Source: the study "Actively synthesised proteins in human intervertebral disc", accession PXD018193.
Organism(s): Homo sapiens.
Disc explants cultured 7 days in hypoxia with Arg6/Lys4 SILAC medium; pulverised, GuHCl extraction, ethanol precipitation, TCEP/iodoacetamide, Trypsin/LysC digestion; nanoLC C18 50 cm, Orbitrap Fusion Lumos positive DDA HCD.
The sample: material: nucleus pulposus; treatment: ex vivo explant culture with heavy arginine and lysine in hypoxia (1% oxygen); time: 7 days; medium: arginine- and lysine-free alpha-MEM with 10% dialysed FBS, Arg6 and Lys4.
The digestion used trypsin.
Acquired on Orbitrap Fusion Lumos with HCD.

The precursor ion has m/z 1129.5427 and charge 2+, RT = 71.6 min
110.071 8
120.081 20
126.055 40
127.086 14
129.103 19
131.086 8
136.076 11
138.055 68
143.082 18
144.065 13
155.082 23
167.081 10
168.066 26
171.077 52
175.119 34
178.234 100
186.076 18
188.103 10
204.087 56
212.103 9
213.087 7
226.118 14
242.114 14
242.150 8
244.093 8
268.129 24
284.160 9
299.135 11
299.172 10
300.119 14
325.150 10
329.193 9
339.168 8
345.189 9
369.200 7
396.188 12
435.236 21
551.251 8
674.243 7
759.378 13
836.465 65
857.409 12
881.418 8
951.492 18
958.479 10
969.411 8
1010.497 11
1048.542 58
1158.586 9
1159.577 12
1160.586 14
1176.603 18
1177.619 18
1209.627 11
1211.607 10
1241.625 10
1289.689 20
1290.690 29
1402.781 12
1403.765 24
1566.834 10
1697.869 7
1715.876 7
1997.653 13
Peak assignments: 175.12 -> y1 +R, 435.24 -> y3 +PY, 836.47 -> y7, 951.49 -> y8 +D, 1048.54 -> y9 +P, 1176.60 -> y10 +Q, 1289.69 -> y11 +I, 1402.78 -> y12 +L, 244.09 -> b3 +GGE, 1158.59 -> y10-H2O, 1159.58 -> y10-NH3, 674.24 -> b7-H2O, 300.12 -> int(PDS), 136.08 -> immonium Y, 1160.59 -> y10-NH3+i, 1290.69 -> y11+i
Assignment: GGETSEMYLIQPDSSVKPYR at M+1
Est. probability: 0.60
Other possibilities: something else (0.40)
Observed mass: 2257.071 Da (M+1 peak)